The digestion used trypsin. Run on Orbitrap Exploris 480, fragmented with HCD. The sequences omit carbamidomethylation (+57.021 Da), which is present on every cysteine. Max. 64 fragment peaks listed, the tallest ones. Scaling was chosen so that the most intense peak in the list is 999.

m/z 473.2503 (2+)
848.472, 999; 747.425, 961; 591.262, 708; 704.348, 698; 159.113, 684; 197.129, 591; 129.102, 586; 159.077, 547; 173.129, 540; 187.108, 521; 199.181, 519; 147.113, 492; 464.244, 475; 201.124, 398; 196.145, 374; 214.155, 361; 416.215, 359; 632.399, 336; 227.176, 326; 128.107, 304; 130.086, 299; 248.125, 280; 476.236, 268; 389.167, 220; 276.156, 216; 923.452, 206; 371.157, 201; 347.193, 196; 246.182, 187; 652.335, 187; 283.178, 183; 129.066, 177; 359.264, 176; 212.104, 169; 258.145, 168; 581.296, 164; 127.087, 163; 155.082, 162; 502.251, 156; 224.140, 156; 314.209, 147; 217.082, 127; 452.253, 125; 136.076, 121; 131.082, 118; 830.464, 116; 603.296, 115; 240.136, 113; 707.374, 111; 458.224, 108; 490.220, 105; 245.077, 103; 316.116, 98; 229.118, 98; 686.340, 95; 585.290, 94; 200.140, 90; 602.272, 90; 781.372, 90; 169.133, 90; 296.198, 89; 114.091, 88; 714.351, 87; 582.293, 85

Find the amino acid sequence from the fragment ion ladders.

The neutral mass calculated from the precursor m/z 473.2503 and charge 2+ is 944.486 Da.

The y ladder begins at 19.018 (water plus a proton) and is read from the C-terminus:
y1 147.113: +128.095 = K
y2 276.156: +129.043 = E
y3 347.193: +71.037 = A
y4 476.236: +129.043 = E
y5 591.262: +115.026 = D
y6 704.348: +113.086 = L/I
Step from the last y ion to MH+: 241.15 = a gap that could be L/I + Q

Together the steps give {241.15}LDEAEK, with each open stretch written as its mass. Any L could be I.

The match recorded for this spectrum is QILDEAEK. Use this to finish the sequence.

Gap 241.15 -> QI (241.143)
Calculated mass 944.481 Da; observed 944.486 Da.

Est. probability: 99%
Fragment ions:
m/z 129.102: y1-18
m/z 130.086: y1-17
m/z 147.113: y1
m/z 214.155: a2
m/z 224.140: b2-18
m/z 258.145: y2-18
m/z 276.156: y2
m/z 316.116: internal DEA
m/z 347.193: y3
m/z 452.253: b4-18
m/z 458.224: y4-18
m/z 464.244: parent-18(2+)
m/z 476.236: y4
m/z 581.296: b5-18
m/z 591.262: y5
m/z 652.335: b6-18
m/z 686.340: y6-18
m/z 704.348: y6
m/z 781.372: b7-18